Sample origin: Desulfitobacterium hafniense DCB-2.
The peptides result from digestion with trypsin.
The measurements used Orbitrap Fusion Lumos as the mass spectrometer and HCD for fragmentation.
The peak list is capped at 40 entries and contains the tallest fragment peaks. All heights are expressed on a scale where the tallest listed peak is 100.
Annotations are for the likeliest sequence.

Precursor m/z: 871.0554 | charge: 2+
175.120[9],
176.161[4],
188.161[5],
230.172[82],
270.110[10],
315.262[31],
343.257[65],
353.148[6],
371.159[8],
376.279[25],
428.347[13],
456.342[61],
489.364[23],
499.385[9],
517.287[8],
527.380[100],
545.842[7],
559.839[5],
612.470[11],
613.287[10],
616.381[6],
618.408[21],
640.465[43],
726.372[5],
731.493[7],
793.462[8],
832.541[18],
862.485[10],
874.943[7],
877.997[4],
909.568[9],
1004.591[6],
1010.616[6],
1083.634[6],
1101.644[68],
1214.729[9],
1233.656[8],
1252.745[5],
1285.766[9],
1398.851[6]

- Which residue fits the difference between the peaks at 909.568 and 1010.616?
  The residue mass of threonine (T) is 101.048, which matches the gap of 101.048.

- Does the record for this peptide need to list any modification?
  Yes, it bears a TMT 6/10/11-plex tag on the N-terminus and a TMT 6/10/11-plex tag on K12.

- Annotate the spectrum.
  376.279 = y1; 489.364 = y2; 618.408 = y3; 731.493 = y4; 832.541 = y5; 1004.591 = y7; 1101.644 = y8; 1214.729 = y9; 1285.766 = y10; 1398.851 = y11; 343.257 = b1; 456.342 = b2; 527.380 = b3; 640.465 = b4; 909.568 = b7; 1010.616 = b8; 1252.745 = b10; 1083.634 = y8-H2O; 315.262 = a1; 428.347 = a2; 499.385 = a3; 612.470 = a4; 270.110 = internal-PGD; 371.159 = internal-PGDT; 613.287 = internal-PGDTIE; 230.172 = cleaved tag

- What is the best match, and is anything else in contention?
  (tmt)-LIALPGDTIEIK(tmt) (99%)

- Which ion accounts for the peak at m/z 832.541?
  The peak at m/z 832.541 is y5: the last 5 residues (TIEIK), charge 1+.